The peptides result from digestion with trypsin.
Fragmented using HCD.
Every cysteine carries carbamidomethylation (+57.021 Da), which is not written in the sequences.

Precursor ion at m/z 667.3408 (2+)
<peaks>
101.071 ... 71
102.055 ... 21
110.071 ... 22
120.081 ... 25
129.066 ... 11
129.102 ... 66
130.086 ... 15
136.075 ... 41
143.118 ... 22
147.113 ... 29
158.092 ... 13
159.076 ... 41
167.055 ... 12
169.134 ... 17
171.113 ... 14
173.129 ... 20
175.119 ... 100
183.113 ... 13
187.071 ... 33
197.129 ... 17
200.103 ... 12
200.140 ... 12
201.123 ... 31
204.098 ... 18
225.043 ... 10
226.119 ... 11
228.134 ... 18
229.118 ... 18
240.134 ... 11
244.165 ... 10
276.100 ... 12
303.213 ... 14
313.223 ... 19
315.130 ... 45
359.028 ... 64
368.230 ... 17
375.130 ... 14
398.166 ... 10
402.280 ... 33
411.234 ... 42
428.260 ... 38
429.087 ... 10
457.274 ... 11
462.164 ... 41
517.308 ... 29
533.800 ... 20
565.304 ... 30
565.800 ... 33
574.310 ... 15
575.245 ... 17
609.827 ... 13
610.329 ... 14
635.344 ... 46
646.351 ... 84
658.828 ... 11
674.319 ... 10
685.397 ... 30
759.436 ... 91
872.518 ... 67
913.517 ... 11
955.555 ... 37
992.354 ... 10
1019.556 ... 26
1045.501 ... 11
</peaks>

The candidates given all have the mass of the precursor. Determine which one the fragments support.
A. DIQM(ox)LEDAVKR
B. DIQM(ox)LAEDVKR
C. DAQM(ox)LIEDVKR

Answer: C (DAQM(ox)LIEDVKR).

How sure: 0.99
Fragment matches: y1 = 175.12 | y6 = 759.44 | y5 = 646.35 | imm(Q) = 101.07 | y7 = 872.52 | parent-CH4SO²⁺ = 635.34 | b3 = 315.13 | b4 = 462.16 | a2 = 159.08 | y8-CH4SO = 955.56 | y9-NH3²⁺ = 565.80 | b2 = 187.07 | y3 = 402.28 | y9-H2O²⁺ = 565.30 | y4 = 517.31 | y8 = 1019.56 | imm(E) = 102.06 | b5 = 575.25 | y9²⁺ = 574.31 | y10²⁺ iso1 = 610.33 | y2 = 303.21 | y10²⁺ = 609.83 | y1-NH3 = 158.09 | QM(ox) internal = 276.10 | AQ internal = 200.10 | parent-NH3²⁺ = 658.83 | b4-CH4SO = 398.17